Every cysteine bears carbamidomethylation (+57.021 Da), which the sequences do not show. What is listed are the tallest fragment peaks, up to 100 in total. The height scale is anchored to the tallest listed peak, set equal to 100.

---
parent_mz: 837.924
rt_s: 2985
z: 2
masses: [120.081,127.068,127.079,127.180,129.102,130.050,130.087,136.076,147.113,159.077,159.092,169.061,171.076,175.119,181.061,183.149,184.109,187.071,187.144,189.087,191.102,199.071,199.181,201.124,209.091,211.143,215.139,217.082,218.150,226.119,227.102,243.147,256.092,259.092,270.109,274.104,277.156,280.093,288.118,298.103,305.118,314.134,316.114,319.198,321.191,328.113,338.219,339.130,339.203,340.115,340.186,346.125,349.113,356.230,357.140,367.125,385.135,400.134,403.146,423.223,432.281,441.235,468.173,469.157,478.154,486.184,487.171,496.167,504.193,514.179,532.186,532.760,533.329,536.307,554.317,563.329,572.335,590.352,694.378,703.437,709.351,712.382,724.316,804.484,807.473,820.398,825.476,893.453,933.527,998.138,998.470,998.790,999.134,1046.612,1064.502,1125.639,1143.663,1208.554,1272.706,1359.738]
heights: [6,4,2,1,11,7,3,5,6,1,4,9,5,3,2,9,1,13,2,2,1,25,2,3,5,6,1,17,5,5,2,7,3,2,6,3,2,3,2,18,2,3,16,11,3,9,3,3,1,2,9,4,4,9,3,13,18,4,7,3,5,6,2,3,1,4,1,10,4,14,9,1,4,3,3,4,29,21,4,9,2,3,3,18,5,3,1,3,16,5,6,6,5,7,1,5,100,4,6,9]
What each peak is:
147.113  y1 +K
218.150  y2 +A
319.198  y3 +T
432.281  y4 +I
533.329  y5 +T
590.352  y6 +G
703.437  y7 +I
804.484  y8 +T
933.527  y9 +E
1046.612  y10 +L
1143.663  y11 +P
572.335  y11(2+)
1272.706  y12 +E
1359.738  y13 +S
187.071  b2 +EG
316.114  b3 +E
403.146  b4 +S
532.186  b5 +E
129.102  y1-H2O
130.087  y1-NH3
201.124  y2-NH3
563.329  y11-H2O(2+)
169.061  b2-H2O
298.103  b3-H2O
385.135  b4-H2O
514.179  b5-H2O
724.316  b7-H2O
159.077  a2
288.118  a3
504.193  a5
183.149  int(PL-CO)
187.144  int(TI-CO)
189.087  int(ES-CO)
199.071  int(ES-H2O)
209.091  int(EP-H2O)
211.143  int(PL)
215.139  int(TI)
217.082  int(ES)
227.102  int(EP)
256.092  int(GES-H2O)
274.104  int(GES)
314.134  int(SEP)
328.113  int(ESE-H2O)
340.186  int(EPL)
346.125  int(ESE)
441.235  int(PLET)
554.317  int(PLETI)
ID: EGESEPLETIGTITAK - confident
Elemental formula: C71H119N17O29
Monoisotopic mass: 1673.8360 Da
Cleavages seen: 14 of 15
Protein: non-specific serine/threonine protein kinase (PSYICH_LOCUS4557, A0A9P0CR31)
Residues: 4520-4535

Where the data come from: In terms of species, the sample is from Psylliodes chrysocephalus. Sample details: material: whole body, adult females (pool of 4). The protease here was trypsin. The instrument in this experiment was Q Exactive; ions were fragmented by HCD.